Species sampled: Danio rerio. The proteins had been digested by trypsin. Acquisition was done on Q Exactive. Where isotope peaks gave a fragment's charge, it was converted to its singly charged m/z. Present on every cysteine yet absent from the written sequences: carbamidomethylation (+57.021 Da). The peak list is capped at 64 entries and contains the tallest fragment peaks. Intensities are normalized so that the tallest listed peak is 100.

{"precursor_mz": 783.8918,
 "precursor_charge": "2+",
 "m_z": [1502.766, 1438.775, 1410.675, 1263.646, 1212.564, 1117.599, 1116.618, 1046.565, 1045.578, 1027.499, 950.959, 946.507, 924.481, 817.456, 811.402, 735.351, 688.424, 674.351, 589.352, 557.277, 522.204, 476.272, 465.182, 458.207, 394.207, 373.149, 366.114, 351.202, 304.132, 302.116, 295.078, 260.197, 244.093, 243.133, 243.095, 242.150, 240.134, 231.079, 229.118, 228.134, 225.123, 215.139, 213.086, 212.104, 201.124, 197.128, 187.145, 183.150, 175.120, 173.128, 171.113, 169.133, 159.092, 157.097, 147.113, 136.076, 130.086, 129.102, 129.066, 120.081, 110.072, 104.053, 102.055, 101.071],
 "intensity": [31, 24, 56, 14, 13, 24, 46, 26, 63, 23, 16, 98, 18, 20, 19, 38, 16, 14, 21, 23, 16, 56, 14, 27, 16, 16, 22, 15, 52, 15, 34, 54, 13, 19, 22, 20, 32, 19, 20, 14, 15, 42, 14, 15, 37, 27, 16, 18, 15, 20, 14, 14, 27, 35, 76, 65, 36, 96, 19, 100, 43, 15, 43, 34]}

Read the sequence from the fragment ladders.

With m/z 783.8918 and charge 2+, the precursor has a neutral mass of 1565.769 Da.

y-ion ladder, read starting at the C-terminus, from H2O plus a proton (19.018):
y1 147.113: +128.095 = K
y2 260.197: +113.084 = L/I
y4 476.272: +216.075 = a gap that fits D + T, or E + S (order open)
y5 589.352: +113.080 = L/I
y6 688.424: +99.072 = V
y7 817.456: +129.032 = E
y8 946.507: +129.051 = E
y9 1045.578: +99.071 = V
y10 1116.618: +71.040 = A
y11 1263.646: +147.028 = M(+15.99)
y12 1410.675: +147.029 = M(+15.99)
Step from the final y ion to the whole peptide (MH+): 156.10 = a gap that fits R, or G + V (order open)

Take a proton (1.007) as the start and read the b series from the N-terminus:
b? 157.097: +156.090 = a gap that fits R, or G + V (order open)
b? 304.132: +147.035 = M(+15.99)
b? 522.204: +218.072 = a gap that fits A + M(+15.99), or M + S (order open)

Reading, N- to C-terminus: <156.090>M(+15.99)M(+15.99)AVEEVL<216.075>LK (unresolved stretches are given as masses). Read L as L or I.

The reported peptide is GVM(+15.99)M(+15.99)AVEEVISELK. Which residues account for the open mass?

156.090 = GV (calculated 156.090)
216.075 = SE (calculated 216.075)
Its calculated mass is 1565.768 Da, and the precursor gives 1565.769.

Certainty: 99%
Fragment matches: y8+ = 946.507; a2+ = 129.102; y1+ = 147.113; y9+ = 1045.578; y4+ = 476.272; y12+ = 1410.675; y2+ = 260.197; b3+ = 304.132; y10+ = 1116.618; imm E = 102.055; y1-NH3+ = 130.086; b2+ = 157.097; b3-CH4SO+ = 240.134; b5-CH4SO+ = 458.207; b6-CH4SO+ = 557.277; M(+15.99)M(+15.99)A internal = 366.114; y5+ = 589.352; y7+ = 817.456; y6+ = 688.424; b5+ = 522.204; imm M = 104.053; y11+ = 1263.646; VM(+15.99)M(+15.99)A internal = 465.182